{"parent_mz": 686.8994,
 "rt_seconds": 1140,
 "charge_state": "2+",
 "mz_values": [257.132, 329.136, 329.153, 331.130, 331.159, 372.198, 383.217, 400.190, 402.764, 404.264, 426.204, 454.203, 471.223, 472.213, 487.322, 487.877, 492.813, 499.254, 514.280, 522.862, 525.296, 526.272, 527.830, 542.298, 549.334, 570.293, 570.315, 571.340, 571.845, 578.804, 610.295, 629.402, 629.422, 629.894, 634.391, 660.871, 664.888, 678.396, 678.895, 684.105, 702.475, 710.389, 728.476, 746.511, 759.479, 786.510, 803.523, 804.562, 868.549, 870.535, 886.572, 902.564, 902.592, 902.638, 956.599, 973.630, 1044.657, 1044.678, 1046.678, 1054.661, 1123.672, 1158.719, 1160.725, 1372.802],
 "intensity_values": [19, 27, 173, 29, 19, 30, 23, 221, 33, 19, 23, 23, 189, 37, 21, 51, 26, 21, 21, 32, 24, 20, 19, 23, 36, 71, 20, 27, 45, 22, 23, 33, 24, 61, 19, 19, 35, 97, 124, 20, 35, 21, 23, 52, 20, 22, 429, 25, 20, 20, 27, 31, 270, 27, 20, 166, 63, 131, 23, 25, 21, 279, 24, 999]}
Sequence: DVNAAVGTIKTKR
Estimated confidence: 90%
Alternatives: none in contention
Modified residues: none
Calculated monoisotopic mass: 1371.7834 Da
Precursor mass error: +0.6 ppm
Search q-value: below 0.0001
Residues the ladder does not order: T8-K10, T11-R13
Identified fragments: y3 at 404.264, y6 at 746.511, y7 at 803.523, y8 at 902.592, y9 at 973.630, y9²⁺ at 487.322, y10 at 1044.657, y11 at 1158.719, y12²⁺ at 629.402, b3 at 329.153, b4 at 400.190, b5 at 471.223, b6 at 570.293, y6-H2O at 728.476, y9-NH3 at 956.599, y11-NH3²⁺ at 571.340, b5-NH3 at 454.203, b7-NH3 at 610.295, a6 at 542.298, precursor-NH3²⁺ at 678.396, precursor at 1372.802, precursor-NH3²⁺ isotope at 678.895

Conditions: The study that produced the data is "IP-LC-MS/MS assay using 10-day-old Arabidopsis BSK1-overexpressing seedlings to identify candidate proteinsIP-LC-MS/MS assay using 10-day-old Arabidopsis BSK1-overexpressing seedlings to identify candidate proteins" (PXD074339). Origin (species): Arabidopsis thaliana. The study seeks proteins that interact with the kinase BSK1 in Arabidopsis. Recorded for this sample: material: seedlings; time: 10 days; extract: anti-GFP immunoprecipitation. Digestion protease: trypsin. Fragmentation: CID; instrument: timsTOF Pro.